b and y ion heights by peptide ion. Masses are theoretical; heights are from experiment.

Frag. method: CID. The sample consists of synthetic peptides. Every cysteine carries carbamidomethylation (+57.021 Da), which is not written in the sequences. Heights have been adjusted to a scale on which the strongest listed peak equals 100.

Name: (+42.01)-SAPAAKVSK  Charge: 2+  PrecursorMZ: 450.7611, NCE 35
234.145	2	y2
298.140	2	b3
333.213	3	y3
350.721	100	y7²⁺
369.177	2	b4
377.708	4	b8²⁺
386.240	30	y8²⁺
440.214	2	b5
461.308	2	y4
532.345	5	y5
603.382	7	y6
667.377	2	b7
700.435	24	y7
754.409	2	b8
771.472	1	y8

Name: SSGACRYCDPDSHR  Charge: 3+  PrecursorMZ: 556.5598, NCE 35
175.119	5	y1
232.093	2	b3
303.130	2	b4
306.148	29	y5²⁺
363.662	2	y6²⁺
391.666	1	b7²⁺
399.210	11	y3
443.677	2	y7²⁺
463.161	1	b5
471.681	2	b8²⁺
514.237	7	y4
525.209	3	y8²⁺
529.195	22	b9²⁺
603.259	7	y9²⁺
611.290	37	y5
619.262	2	b6
635.235	2	b11²⁺
683.275	32	y10²⁺
718.793	8	y11²⁺
726.317	9	y6
747.304	100	y12²⁺
782.325	4	b7
790.820	3	y13²⁺
886.347	2	y7
942.356	1	b8
1057.383	12	b9

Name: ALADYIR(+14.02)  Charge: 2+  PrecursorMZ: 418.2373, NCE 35
185.128	32	b2
189.135	4	y1
256.166	7	b3
302.219	4	y2
326.177	3	y5²⁺
371.193	4	b4
382.719	4	y6²⁺
465.282	7	y3
534.256	3	b5
580.309	17	y4
647.340	2	b6
651.346	100	y5

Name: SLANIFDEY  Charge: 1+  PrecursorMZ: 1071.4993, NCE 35
386.203	3	b4
426.151	1	y3
499.287	29	b5
573.219	7	y4
646.356	19	b6
686.303	7	y5
761.383	34	b7
800.346	13	y6
871.383	16	y7
890.425	100	b8
984.467	2	y8

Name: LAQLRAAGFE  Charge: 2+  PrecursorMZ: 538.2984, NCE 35
185.128	7	b2
295.129	22	y2
313.187	14	b3
352.150	35	y3
382.208	2	y7²⁺
391.238	4	b8²⁺
423.187	12	y4
426.271	10	b4
446.238	35	y8²⁺
464.772	76	b9²⁺
481.756	43	y9²⁺
494.225	28	y5
582.372	22	b5
650.326	29	y6
653.409	19	b6
724.446	100	b7
763.410	30	y7
781.468	30	b8
891.468	27	y8
928.536	46	b9
962.505	5	y9

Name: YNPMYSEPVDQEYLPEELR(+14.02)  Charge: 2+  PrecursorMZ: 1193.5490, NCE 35
431.261	1	y3
506.207	2	b4
657.357	57	y5
669.270	5	b5
756.302	3	b6
770.441	19	y6
885.345	19	b7
933.504	15	y7
940.949	2	y15²⁺
1054.996	88	y17²⁺
1062.547	7	y8
1081.466	3	b9
1112.017	2	y18²⁺
1305.632	14	y10
1324.551	2	b11
1404.701	2	y11
1453.594	7	b12
1501.753	100	y12
1616.657	9	b13
1630.796	14	y13
1717.828	28	y14
1729.741	30	b14
1880.891	5	y15

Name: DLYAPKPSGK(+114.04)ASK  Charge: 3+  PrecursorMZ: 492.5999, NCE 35
229.118	23	b2
346.190	4	y6²⁺
392.182	13	b3
393.213	2	b7²⁺
394.717	1	y7²⁺
458.764	2	y8²⁺
463.219	9	b4
507.291	62	y9²⁺
542.809	89	y10²⁺
624.341	100	y11²⁺
680.883	1	y12²⁺
788.426	3	y7

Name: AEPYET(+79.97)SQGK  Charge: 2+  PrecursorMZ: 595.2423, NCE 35
201.087	2	b2
446.676	7	y7²⁺
495.202	100	y8²⁺
989.398	8	y8

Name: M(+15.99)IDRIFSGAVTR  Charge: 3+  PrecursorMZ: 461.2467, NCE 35
252.150	4	y5²⁺
261.127	2	b2
266.631	1	b4²⁺
276.167	7	y2
295.666	11	y6²⁺
323.173	8	b5²⁺
369.201	4	y7²⁺
375.235	16	y3
376.154	26	b3
396.707	26	b6²⁺
440.223	100	b7²⁺
446.272	12	y4
468.734	3	b8²⁺
503.294	26	y5
504.253	14	b9²⁺
532.255	2	b4
553.787	5	b10²⁺
561.307	33	y10²⁺
590.326	45	y6
604.311	2	b11²⁺
617.849	7	y11²⁺
645.339	16	b5
737.394	4	y7
792.407	8	b6
879.439	2	b7
936.461	1	b8

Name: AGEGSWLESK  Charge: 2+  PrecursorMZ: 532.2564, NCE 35
234.145	35	y2
258.108	14	b3
315.130	7	b4
363.187	42	y3
375.195	2	y6²⁺
402.162	7	b5
468.227	26	y8²⁺
476.271	44	y4
496.738	27	y9²⁺
588.241	7	b6
662.351	44	y5
701.325	17	b7
749.383	30	y6
806.404	100	y7
830.368	29	b8
917.400	10	b9
935.447	15	y8
992.468	8	y9